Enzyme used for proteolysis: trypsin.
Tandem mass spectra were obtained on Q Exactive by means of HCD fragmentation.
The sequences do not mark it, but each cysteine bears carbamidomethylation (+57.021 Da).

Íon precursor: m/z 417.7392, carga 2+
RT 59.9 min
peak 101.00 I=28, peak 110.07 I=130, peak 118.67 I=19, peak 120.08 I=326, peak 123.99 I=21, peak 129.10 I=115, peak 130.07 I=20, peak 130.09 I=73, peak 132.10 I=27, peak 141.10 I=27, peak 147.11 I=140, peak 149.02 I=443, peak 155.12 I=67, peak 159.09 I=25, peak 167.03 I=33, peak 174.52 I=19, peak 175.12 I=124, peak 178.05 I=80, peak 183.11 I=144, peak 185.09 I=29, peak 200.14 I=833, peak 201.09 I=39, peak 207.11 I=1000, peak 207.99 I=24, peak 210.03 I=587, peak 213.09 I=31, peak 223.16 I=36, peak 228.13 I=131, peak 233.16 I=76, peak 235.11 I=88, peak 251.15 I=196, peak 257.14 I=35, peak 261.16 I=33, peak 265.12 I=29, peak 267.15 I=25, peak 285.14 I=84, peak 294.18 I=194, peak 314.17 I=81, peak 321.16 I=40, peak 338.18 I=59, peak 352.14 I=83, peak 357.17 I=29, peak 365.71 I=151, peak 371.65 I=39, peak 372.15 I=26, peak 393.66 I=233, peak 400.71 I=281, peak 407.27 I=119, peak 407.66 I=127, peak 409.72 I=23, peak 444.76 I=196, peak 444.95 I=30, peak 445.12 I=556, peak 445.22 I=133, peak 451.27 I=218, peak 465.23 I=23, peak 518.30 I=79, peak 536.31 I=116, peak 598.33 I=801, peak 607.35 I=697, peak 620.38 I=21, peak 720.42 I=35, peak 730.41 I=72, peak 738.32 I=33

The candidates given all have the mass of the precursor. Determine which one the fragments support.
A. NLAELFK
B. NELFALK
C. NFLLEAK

Answer A: NLAELFK. Totals of matched b and y ions: 7 for A, 2 for B and 2 for C.

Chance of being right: 99%
Peak annotations: 120.08 [imm. F] | 129.10 [y1-18] | 130.09 [y1-17] | 147.11 [y1] | 200.14 [a2] | 228.13 [b2] | 294.18 [y2] | 314.17 [LAE internal] | 407.27 [y3] | 518.30 [y4-18] | 536.31 [y4] | 607.35 [y5] | 720.42 [y6]